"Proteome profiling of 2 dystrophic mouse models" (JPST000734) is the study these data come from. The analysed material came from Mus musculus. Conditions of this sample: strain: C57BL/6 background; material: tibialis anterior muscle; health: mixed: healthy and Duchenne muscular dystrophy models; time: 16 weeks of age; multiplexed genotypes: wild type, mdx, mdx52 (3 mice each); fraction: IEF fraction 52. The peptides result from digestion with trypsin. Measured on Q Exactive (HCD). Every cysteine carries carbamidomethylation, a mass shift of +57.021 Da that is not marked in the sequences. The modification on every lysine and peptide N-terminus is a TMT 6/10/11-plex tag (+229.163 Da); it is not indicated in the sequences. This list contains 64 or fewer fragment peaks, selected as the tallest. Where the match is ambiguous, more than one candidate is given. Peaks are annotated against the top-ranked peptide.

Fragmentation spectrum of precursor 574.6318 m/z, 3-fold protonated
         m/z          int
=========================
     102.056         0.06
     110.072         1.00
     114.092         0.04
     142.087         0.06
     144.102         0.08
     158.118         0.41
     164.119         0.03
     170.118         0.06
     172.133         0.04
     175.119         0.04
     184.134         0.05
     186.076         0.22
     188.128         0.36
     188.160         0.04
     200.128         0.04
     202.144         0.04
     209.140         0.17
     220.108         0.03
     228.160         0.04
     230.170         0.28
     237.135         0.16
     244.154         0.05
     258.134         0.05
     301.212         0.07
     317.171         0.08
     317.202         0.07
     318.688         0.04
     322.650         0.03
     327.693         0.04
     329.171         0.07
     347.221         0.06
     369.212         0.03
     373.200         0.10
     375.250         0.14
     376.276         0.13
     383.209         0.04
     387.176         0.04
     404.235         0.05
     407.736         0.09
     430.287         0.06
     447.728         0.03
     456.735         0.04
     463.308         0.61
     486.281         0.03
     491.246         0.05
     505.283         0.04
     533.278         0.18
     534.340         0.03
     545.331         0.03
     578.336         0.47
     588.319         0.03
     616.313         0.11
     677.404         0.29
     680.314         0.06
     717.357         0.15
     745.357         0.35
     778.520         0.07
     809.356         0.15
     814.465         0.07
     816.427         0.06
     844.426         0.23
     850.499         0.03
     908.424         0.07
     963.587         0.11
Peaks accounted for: 376.276 [y_1 +K]; 463.308 [y_2 +S]; 578.336 [y_3 +D]; 677.404 [y_4 +V]; 814.465 [y_5 +H]; 407.736 [y_5++]; 317.202 [b_1 +S]; 404.235 [b_2 +S]; 533.278 [b_3 +E]; 680.314 [b_4 +M[+15.9949]]; 809.356 [b_5 +E]; 908.424 [b_6 +V]; 616.313 [b_4-CH4SO]; 745.357 [b_5-CH4SO]; 844.426 [b_6-CH4SO]; 505.283 [a_3]; 209.140 [internal-VH-CO]; 237.135 [internal-VH]; 102.056 [imm E]; 110.072 [imm H]; 230.170 [intact tag]
Rank 1: SSEM[+15.9949]EVHVDSK
Probability: 99%
Mods: oxidation on M4 | Molecular formula: C66[13C]8H122N16[15N]2O26S | Theoretical neutral mass: 1720.8707 Da | Explained intensity: 60% | Bond coverage: 10 of 10 | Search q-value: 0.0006 | Measured neutral mass: 1720.874 Da | Residues whose order the peaks leave open: none